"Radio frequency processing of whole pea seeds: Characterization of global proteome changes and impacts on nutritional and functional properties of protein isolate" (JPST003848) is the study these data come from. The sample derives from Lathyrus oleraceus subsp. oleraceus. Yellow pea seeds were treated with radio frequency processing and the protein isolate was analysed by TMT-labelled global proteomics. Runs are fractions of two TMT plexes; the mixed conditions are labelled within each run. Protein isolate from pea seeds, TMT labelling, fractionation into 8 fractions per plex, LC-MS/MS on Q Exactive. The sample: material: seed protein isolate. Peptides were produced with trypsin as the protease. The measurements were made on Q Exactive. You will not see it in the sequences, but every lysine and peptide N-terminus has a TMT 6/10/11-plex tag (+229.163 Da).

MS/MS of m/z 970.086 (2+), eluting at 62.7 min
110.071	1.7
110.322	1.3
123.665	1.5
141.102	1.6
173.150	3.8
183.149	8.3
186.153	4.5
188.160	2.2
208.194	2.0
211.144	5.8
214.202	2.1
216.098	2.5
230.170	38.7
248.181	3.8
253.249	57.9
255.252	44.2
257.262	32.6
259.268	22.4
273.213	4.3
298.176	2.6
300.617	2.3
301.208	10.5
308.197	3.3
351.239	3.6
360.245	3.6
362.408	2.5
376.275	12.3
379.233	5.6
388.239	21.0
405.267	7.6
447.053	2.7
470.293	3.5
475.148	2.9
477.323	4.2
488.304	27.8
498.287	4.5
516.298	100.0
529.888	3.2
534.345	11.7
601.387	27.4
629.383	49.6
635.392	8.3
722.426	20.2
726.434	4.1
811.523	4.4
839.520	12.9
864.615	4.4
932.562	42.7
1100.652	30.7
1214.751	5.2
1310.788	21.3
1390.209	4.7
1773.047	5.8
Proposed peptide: ASQIPLPAPISTGTK (99%)
Monoisotopic mass: 1938.1556 Da; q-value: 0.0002; From protein: Calcyclin-binding protein (KIW84_073338, A0A9D4ZX73); Protein's organism: Pisum sativum; Neutral mass: 1938.157 Da
Fragment assignments:
110.071	1.7 n/a
110.322	1.3 n/a
123.665	1.5 n/a
141.102	1.6 n/a
173.150	3.8 n/a
183.149	8.3 int IP-CO
186.153	4.5 n/a
188.160	2.2 n/a
208.194	2.0 n/a
211.144	5.8 int IP
214.202	2.1 n/a
216.098	2.5 int SQ
230.170	38.7 whole tag
248.181	3.8 n/a
253.249	57.9 n/a
255.252	44.2 n/a
257.262	32.6 n/a
259.268	22.4 n/a
273.213	4.3 a(1)
298.176	2.6 int PIS
300.617	2.3 n/a
301.208	10.5 b(1)
308.197	3.3 int PLP
351.239	3.6 n/a
360.245	3.6 a(2)
362.408	2.5 n/a
376.275	12.3 y(1)
379.233	5.6 int PLPA
388.239	21.0 b(2)
405.267	7.6 n/a
447.053	2.7 n/a
470.293	3.5 n/a
475.148	2.9 n/a
477.323	4.2 y(2)
488.304	27.8 a(3)
498.287	4.5 b(3)-H2O
516.298	100.0 b(3)
529.888	3.2 n/a
534.345	11.7 y(3)
601.387	27.4 a(4)
629.383	49.6 b(4)
635.392	8.3 y(4)
722.426	20.2 y(5)
726.434	4.1 b(5)
811.523	4.4 a(6)
839.520	12.9 b(6)
864.615	4.4 n/a
932.562	42.7 y(7)
1100.652	30.7 y(9)
1214.751	5.2 n/a
1310.788	21.3 y(11)
1390.209	4.7 n/a
1773.047	5.8 n/a